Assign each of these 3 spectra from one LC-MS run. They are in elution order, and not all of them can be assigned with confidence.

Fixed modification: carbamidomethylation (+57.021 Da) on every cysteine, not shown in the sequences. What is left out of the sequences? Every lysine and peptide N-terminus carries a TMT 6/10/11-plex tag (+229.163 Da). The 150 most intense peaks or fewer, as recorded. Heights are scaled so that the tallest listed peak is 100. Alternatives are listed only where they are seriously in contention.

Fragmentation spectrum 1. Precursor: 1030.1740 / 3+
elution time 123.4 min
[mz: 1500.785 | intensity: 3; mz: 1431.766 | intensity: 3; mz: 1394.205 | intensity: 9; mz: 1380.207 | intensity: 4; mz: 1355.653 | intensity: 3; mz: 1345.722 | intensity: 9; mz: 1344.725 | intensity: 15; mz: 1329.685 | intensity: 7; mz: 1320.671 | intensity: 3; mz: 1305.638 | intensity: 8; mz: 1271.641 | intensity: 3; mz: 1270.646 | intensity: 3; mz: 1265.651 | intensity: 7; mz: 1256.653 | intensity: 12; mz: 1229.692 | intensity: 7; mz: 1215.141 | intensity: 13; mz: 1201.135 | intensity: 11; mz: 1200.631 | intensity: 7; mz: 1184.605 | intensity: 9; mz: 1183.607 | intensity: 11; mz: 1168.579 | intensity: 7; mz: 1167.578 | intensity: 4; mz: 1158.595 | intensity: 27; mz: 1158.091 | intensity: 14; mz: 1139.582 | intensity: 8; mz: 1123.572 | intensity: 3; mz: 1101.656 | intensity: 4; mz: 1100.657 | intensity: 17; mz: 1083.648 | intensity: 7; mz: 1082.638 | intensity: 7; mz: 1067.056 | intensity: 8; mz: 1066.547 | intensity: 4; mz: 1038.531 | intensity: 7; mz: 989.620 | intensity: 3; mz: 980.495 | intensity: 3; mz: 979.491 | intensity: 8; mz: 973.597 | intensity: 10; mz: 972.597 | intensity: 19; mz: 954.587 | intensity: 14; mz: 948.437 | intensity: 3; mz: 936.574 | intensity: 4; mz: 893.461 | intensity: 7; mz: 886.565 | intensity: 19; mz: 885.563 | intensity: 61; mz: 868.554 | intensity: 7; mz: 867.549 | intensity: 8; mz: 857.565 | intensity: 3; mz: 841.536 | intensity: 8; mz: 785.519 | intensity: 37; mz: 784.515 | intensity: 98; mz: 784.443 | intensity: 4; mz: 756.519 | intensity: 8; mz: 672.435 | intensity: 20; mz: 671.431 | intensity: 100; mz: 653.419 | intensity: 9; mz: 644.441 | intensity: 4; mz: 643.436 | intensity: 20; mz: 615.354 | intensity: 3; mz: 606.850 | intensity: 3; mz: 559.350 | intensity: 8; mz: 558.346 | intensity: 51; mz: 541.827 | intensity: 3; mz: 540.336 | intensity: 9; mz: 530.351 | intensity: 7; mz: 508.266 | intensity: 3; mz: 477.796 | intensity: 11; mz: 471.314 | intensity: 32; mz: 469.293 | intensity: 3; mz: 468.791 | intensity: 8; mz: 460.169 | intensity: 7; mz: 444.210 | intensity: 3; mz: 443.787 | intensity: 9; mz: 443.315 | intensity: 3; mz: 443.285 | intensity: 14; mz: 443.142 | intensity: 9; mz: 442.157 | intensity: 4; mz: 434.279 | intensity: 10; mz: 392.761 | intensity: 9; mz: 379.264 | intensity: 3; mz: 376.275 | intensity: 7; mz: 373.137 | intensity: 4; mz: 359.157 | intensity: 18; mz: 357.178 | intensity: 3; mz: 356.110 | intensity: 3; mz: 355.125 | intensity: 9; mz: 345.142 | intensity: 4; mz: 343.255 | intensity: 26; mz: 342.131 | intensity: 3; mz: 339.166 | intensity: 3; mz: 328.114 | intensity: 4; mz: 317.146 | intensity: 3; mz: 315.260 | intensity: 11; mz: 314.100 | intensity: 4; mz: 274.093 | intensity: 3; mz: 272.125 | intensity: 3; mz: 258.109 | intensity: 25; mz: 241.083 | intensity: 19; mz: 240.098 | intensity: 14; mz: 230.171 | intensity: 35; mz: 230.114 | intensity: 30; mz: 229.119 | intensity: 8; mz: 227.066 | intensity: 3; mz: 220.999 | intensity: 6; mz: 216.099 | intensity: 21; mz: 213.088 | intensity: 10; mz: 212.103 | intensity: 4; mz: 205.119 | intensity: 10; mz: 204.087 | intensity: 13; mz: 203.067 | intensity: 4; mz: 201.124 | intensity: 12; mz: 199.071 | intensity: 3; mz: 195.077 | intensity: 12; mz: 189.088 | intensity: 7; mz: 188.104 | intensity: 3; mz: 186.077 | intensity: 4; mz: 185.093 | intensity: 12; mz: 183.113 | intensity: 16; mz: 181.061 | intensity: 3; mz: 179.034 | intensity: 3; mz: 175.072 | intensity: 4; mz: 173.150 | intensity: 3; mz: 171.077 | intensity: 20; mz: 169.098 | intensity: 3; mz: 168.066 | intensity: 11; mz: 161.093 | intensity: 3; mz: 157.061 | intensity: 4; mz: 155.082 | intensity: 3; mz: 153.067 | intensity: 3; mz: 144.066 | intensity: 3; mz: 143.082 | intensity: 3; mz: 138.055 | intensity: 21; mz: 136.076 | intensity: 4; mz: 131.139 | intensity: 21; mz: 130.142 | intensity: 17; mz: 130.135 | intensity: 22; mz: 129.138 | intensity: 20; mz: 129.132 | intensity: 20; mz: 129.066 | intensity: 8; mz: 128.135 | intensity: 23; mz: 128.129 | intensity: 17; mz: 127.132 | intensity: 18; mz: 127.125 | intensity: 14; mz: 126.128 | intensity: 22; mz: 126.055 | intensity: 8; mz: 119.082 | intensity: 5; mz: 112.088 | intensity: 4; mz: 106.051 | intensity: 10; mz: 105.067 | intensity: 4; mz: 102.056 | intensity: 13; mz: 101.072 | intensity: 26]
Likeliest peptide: LQSLLTSQEN[Deamidated]S[Phospho]STTSPARNSLTQEVS, favoured, 80%
Marked peaks:
immonium Q 101.072
immonium E 102.056
y1 106.051
immonium R-NH3 112.088
tag reporter 126.128
tag reporter 127.125
tag reporter 127.132
tag reporter 128.129
tag reporter 128.135
tag reporter 129.132
tag reporter 129.138
tag reporter 130.135
tag reporter 130.142
tag reporter 131.139
internal TS-CO 161.093
internal PA 169.098
internal TS-H2O 171.077
internal SL-H2O 183.113
internal SP 185.093
internal QS-CO 188.104
internal TS 189.088
internal SL 201.124
y2 205.119
internal TQ-H2O 212.103
internal QS 216.099
internal EV 229.119
internal TQ 230.114
intact tag 230.171
internal QE-H2O 240.098
internal QE 258.109
a1 315.260
internal TSQ 317.146
internal QEV-H2O 339.166
b1 343.255
internal SQE 345.142
internal QEN[Deamidated]-H2O 355.125
internal QEV 357.178
internal TQE 359.157
internal QEN[Deamidated] 373.137
a2 443.315
y4-H2O 444.210
internal SQEN[Deamidated] 460.169
b2 471.314
y9-H2O++ 508.266
a3 530.351
b3-H2O 540.336
b3 558.346
b3 isotope 559.350
a4 643.436
a4 isotope 644.441
b4-H2O 653.419
b4 671.431
b4 isotope 672.435
a5 756.519
b5 784.515
b5 isotope 785.519
a6 857.565
b6-H2O 867.549
b6-H2O isotope 868.554
b6 885.563
b6 isotope 886.565
b7-H2O 954.587
b7 972.597
b7 isotope 973.597
b8-H2O 1082.638
b8-H2O isotope 1083.648
b8 1100.657
b8 isotope 1101.656
b20-H3PO4++ 1158.091
b20-H3PO4++ isotope 1158.595
y11-H2O 1183.607
y11-H2O isotope 1184.605
b9 1229.692
y12-H2O 1270.646
y12-H2O isotope 1271.641
b22-NH3++ 1305.638
b10 1344.725
b10 isotope 1345.722
b12-H3PO4 1500.785

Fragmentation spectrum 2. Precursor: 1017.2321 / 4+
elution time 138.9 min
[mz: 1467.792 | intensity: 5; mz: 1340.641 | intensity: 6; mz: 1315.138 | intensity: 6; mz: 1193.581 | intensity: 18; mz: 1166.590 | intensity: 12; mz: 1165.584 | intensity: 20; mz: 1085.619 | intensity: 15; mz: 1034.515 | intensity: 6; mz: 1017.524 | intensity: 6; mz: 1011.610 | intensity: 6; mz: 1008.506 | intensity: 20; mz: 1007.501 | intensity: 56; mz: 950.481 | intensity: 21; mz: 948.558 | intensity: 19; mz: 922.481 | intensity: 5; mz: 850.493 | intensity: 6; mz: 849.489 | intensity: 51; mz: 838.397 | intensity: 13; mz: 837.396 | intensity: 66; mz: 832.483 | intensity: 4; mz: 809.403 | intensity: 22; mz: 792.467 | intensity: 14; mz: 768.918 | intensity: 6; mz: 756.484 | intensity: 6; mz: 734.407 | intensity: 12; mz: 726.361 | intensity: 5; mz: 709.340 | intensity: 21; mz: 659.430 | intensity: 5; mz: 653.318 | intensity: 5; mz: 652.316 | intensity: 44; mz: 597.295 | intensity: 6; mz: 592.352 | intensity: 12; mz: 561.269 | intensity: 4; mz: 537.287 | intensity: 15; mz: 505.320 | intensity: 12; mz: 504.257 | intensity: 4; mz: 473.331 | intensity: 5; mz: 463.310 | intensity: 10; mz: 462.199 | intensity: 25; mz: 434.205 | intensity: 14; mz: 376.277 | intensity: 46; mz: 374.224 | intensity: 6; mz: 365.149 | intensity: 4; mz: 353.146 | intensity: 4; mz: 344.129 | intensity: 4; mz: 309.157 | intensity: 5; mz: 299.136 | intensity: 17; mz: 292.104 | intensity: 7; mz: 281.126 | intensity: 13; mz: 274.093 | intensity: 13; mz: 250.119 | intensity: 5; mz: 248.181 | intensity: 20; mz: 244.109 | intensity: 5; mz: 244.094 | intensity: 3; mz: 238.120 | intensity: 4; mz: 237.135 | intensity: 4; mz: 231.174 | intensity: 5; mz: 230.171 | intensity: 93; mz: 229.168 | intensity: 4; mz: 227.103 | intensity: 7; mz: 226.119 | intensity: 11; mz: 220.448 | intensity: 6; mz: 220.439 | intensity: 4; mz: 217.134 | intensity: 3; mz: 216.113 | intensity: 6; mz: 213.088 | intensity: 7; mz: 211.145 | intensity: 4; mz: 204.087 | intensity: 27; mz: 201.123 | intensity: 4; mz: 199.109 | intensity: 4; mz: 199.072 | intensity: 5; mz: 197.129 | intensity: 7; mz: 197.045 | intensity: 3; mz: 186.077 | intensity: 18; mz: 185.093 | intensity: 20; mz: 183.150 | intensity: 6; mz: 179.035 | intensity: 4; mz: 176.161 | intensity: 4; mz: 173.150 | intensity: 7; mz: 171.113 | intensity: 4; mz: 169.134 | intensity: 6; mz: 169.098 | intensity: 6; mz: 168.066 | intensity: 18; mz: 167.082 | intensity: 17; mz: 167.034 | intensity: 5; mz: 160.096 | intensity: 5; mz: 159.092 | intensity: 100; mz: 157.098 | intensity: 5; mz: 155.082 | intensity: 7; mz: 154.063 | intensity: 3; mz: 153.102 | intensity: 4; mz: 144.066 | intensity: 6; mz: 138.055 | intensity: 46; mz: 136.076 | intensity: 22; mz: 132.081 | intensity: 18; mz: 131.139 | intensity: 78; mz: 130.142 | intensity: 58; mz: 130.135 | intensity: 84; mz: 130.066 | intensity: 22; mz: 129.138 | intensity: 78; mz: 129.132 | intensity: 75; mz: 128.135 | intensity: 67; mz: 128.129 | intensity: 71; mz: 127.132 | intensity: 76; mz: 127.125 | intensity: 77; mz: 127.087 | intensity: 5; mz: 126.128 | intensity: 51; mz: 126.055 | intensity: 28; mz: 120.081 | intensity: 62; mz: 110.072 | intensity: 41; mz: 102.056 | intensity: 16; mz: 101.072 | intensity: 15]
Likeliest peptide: GSYN[Deamidated]GQIGWFPSNYVT[Phospho]EEGDSPLGDHVGSLSEK, probable, 90%
Marked peaks:
immonium Q 101.072
immonium E 102.056
immonium H 110.072
immonium F 120.081
tag reporter 126.128
tag reporter 127.125
tag reporter 127.132
tag reporter 128.129
tag reporter 128.135
tag reporter 129.132
tag reporter 129.138
tag reporter 130.135
tag reporter 130.142
tag reporter 131.139
immonium Y 136.076
internal VG 157.098
immonium W 159.092
immonium W isotope 160.096
internal PS-H2O 167.082
internal IG 171.113
internal PL-CO 183.150
internal PS 185.093
internal SL 201.123
internal PL 211.145
internal GW-CO 216.113
intact tag 230.171
intact tag isotope 231.174
internal HV 237.135
internal GW 244.109
internal PSN-H2O 281.126
internal PSN 299.136
internal SNY 365.149
b2 374.224
y1 376.277
internal PSNY 462.199
y2 505.320
b3 537.287
internal PSNYV 561.269
y3 592.352
b4 652.316
b4 isotope 653.318
b5 709.340
y12++ 734.407
y13-H2O++ 768.918
y5 792.467
a6 809.403
b6 837.396
b6 isotope 838.397
y6 849.489
y6 isotope 850.493
a7 922.481
y7 948.558
b7 950.481
b8 1007.501
b8 isotope 1008.506
y18-H3PO4++ 1034.515
y8 1085.619
a9 1165.584
a9 isotope 1166.590
b9 1193.581
b10 1340.641
y12 1467.792

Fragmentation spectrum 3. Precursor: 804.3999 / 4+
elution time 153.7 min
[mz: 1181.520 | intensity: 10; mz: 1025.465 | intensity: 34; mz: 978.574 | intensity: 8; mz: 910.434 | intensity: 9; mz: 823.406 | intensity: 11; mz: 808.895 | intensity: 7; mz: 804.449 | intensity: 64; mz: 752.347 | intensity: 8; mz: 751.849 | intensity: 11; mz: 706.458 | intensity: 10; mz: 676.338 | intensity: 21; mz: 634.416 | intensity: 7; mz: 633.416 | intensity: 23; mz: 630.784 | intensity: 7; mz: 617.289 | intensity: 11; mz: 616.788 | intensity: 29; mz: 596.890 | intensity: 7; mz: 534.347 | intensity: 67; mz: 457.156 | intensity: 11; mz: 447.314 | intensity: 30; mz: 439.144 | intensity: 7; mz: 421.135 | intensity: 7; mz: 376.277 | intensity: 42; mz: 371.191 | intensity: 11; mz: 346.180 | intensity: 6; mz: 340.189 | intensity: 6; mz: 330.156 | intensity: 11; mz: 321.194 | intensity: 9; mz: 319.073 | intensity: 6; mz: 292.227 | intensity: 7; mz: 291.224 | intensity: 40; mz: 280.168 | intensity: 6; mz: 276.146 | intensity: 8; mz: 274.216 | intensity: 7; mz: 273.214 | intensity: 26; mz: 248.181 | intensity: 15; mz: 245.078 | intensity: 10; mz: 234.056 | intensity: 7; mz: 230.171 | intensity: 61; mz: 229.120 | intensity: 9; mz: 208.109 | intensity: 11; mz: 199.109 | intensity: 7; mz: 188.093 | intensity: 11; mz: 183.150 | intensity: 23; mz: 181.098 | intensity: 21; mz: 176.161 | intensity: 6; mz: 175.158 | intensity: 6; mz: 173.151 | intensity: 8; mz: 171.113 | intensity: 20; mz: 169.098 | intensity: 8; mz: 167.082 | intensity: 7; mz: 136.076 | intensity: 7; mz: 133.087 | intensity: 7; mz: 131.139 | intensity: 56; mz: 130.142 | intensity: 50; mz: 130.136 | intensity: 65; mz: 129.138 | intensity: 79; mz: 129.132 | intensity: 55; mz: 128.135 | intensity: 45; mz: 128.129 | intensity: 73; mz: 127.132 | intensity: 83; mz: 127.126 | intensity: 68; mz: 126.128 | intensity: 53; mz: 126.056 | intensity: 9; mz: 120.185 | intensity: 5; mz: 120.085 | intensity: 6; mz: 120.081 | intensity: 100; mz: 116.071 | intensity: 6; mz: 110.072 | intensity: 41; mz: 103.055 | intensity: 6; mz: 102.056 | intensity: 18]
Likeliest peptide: ESETFSDSS[Phospho]PIEIIDEFPTFVSAK as its M+1 isotope, favoured, 70%; ESETFSDS[Phospho]SPIEIIDEFPTFVSAK as its M+1 isotope, outside chance, 20%
The doubt is over which residue is modified.
Marked peaks for the first candidate:
immonium E 102.056
immonium F 120.081
tag reporter 126.128
tag reporter 127.126
tag reporter 127.132
tag reporter 128.129
tag reporter 128.135
tag reporter 129.132
tag reporter 129.138
tag reporter 130.136
tag reporter 130.142
tag reporter 131.139
intact tag 230.171
internal PIE 340.189
internal FPT 346.180
y1 376.277
y2 447.314
y3 534.347
y4 633.416
y4 isotope 634.416
b4 676.338
b5 823.406
b6 910.434
b7 1025.465
b9-H3PO4 1181.520

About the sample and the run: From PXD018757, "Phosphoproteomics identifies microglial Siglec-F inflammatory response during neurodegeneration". The sample was prepared from Mus musculus. The sample: method: TMT labelled, phosphopeptide enrichment, LC-MS/MS. The peptides come from proteins digested with trypsin. Acquired with HCD fragmentation.